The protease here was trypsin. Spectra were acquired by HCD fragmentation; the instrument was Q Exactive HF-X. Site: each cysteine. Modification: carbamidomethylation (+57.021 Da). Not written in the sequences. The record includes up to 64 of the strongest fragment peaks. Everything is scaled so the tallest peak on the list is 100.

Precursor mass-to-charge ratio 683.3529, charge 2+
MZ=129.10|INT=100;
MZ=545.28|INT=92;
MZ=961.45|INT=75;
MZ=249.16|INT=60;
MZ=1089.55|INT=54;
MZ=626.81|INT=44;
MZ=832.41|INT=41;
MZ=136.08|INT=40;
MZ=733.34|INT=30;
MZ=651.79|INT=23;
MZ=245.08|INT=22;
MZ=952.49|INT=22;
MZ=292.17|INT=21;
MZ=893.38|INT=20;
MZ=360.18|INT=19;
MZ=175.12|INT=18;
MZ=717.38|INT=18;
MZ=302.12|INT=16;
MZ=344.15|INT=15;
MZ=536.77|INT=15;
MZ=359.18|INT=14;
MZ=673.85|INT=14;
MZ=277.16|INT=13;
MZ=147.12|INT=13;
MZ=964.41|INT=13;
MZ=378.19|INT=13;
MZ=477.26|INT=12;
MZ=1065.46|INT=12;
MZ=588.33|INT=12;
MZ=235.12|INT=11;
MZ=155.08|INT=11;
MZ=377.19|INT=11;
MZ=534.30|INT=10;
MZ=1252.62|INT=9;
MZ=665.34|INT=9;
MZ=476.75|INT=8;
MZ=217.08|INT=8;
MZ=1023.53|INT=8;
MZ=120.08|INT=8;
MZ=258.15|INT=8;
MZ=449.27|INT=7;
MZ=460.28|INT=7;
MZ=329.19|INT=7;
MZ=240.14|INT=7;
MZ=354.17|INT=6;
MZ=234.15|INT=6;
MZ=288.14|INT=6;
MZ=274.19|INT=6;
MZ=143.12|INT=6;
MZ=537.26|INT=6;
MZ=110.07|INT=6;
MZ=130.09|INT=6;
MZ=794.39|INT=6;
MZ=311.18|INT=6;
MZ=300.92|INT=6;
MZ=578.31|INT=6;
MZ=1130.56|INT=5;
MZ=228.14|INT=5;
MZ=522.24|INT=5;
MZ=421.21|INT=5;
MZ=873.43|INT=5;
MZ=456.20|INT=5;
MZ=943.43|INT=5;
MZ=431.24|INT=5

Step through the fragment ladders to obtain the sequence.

The precursor appears at m/z 683.3529 with charge 2+; its neutral mass is 1364.691 Da.

y ions read from the C-terminal end; the starting point is water plus a proton (19.018):
y1 175.12: +156.10 = R
y2 274.19: +99.07 = V
y3 460.28: +186.09 = W
y4 588.33: +128.05 = Q
y5 717.38: +129.05 = E
y6 832.41: +115.03 = D
y7 961.45: +129.04 = E
y8 1089.55: +128.10 = K
y9 1252.62: +163.07 = Y
Intact peptide (MH+) less the final y ion: 113.08 = L/I

b series, reading in from the N-terminus, initial value a proton (1.007):
b2 277.16: +276.15 = a gap that could be L/I + Y
b4 534.30: +257.14 = a gap that could be E + K, or R + T

Peptide match IYKEDEQWVR; calc. mass 1364.672 Da. The ladders do not distinguish L from I.

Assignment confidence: very strong, 99%
Labelled peaks: y1 at 175.12; y2 at 274.19; y3 at 460.28; y4 at 588.33; y5 at 717.38; y6 at 832.41; y7 at 961.45; y8 at 1089.55; y8++ at 545.28; y9 at 1252.62; y9++ at 626.81; b2 at 277.16; b4 at 534.30; y8-NH3++ at 536.77; a2 at 249.16; internal ED-CO at 217.08; internal KE-H2O at 240.14; internal ED at 245.08; internal KE at 258.15; internal YK at 292.17; internal YKE at 421.21; imm. Y at 136.08